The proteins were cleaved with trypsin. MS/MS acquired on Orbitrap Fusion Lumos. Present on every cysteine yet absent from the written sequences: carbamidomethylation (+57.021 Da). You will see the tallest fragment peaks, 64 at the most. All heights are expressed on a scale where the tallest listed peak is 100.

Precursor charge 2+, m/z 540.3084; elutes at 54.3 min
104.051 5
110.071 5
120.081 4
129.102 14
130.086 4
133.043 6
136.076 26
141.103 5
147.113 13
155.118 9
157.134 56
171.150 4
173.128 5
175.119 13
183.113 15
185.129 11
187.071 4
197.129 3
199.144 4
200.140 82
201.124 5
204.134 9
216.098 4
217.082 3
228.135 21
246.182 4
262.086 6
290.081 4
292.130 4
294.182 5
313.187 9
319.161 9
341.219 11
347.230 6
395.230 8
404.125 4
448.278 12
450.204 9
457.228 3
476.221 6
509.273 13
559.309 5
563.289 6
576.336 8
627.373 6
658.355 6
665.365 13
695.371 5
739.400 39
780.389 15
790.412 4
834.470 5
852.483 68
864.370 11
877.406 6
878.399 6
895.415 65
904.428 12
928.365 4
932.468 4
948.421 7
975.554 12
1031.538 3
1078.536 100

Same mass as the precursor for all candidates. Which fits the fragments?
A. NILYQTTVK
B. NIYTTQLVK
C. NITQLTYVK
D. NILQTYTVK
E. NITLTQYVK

Answer: A, NILYQTTVK. b and y ions that find a matching peak: 9 for A, 4 for B, 4 for C, 7 for D and 4 for E.

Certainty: 99%
Fragment assignments: 129.10 -> y1-H2O | 130.09 -> y1-NH3 | 136.08 -> imm Y | 147.11 -> y1 | 200.14 -> a2 | 228.14 -> b2 | 246.18 -> y2 | 341.22 -> b3 | 347.23 -> y3 | 448.28 -> y4 | 559.31 -> y5-NH3 | 576.34 -> y5 | 739.40 -> y6 | 834.47 -> y7-H2O | 852.48 -> y7
Probable second peptide in the scan: AIDDGVNTFK (2+), giving 185.13 -> b2 | 294.18 -> y2 | 395.23 -> y3 | 509.27 -> y4 | 665.37 -> y6 | 780.39 -> y7 | 895.42 -> y8